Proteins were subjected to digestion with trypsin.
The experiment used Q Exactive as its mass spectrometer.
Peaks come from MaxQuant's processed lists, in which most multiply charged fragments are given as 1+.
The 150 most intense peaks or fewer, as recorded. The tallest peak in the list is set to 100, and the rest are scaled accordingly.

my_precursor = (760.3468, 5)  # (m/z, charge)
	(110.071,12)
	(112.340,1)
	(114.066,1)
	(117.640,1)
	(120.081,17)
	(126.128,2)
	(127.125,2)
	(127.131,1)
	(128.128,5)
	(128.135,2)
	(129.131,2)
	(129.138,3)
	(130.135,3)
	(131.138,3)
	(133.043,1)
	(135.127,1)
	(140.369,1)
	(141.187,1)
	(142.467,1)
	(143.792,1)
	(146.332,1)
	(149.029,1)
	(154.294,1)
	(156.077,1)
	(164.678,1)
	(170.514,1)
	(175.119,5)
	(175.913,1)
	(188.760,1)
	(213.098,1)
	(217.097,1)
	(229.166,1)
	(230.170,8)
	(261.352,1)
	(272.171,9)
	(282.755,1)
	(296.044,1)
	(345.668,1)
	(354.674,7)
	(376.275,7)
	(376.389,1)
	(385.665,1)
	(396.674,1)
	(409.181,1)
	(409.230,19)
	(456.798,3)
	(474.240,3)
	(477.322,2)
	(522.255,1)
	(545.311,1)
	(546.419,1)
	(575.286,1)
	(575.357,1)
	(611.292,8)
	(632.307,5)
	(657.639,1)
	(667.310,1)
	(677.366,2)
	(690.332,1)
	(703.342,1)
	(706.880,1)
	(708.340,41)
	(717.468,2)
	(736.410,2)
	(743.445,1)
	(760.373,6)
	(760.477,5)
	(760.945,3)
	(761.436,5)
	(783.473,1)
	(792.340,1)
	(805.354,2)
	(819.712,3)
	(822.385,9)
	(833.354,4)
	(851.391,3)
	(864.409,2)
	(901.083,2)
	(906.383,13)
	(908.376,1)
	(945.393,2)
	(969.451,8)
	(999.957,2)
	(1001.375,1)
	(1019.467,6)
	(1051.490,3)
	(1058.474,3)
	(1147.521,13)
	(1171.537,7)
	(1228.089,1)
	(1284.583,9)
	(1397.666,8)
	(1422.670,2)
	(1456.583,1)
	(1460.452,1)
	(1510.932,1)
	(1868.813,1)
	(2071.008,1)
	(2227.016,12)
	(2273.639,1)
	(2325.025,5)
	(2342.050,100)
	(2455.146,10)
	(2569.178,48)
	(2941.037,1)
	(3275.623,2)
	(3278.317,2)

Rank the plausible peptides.
1. (tmt)-EDTGC(cam)NLQHISDRENIDDLNMEFNPSDHPR (prob. 0.99)

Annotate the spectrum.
{"175.12": "y1", "272.17": "y2", "409.23": "y3", "611.29": "y5", "708.34": "y6", "354.67": "y6++", "822.39": "y7", "969.45": "y8", "474.24": "b2", "575.29": "b3", "632.31": "b4", "792.34": "b5", "906.38": "b6", "1019.47": "b7", "1147.52": "b8", "1284.58": "b9", "1397.67": "b10", "999.96": "b15++", "2227.02": "b17", "2342.05": "b18", "1171.54": "b18++", "2455.15": "b19", "2569.18": "b20", "690.33": "y6-H2O", "345.67": "y6-H2O++", "805.35": "y7-NH3", "2325.03": "b18-NH3", "110.07": "immonium H", "120.08": "immonium F", "133.04": "immonium C(cam)", "230.17": "tag ion", "126.13": "tag reporter", "127.13": "tag reporter", "127.13": "tag reporter", "128.13": "tag reporter", "128.14": "tag reporter", "129.13": "tag reporter", "129.14": "tag reporter", "130.14": "tag reporter", "131.14": "tag reporter"}

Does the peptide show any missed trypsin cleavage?
Yes, 1: after R13.

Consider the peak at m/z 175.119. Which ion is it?
m/z 175.119 is labelled y1, which refers to the last residue (R), charge 1+.

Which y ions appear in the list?
y1, y2, y3, y5, y6, y7 and y8.

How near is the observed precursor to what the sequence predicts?
With a calculated m/z of 760.3474, the error comes to -0.9 ppm.